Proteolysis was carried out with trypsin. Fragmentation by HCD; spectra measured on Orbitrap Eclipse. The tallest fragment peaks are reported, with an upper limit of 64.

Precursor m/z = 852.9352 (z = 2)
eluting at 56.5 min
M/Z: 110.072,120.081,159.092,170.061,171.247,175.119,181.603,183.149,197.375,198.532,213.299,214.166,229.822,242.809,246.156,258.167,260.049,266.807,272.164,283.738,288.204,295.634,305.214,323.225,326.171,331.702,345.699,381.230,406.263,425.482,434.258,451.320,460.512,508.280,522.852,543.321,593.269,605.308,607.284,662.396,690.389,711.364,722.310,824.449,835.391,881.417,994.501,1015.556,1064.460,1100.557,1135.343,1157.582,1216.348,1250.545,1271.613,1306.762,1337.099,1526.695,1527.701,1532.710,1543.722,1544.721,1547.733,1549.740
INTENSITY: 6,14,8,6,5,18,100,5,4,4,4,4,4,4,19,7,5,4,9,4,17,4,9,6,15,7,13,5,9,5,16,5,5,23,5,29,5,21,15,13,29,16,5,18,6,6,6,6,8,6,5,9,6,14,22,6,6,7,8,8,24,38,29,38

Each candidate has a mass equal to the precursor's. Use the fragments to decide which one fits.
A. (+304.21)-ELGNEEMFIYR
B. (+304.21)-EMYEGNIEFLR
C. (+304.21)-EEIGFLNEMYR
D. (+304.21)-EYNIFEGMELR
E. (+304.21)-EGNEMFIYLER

(+304.21)-EYNIFEGMELR, listed as D.

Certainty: 0.99
Ion assignments:
- 120.081: immonium F
- 175.119: y(1)
- 288.204: y(2)
- 305.214: whole tag
- 406.263: a(1)
- 434.258: b(1)
- 605.308: y(5)
- 711.364: b(3)
- 824.449: b(4)
- 881.417: y(7)
- 994.501: y(8)
- 1100.557: b(6)
- 1157.582: b(7)
- 1271.613: y(10)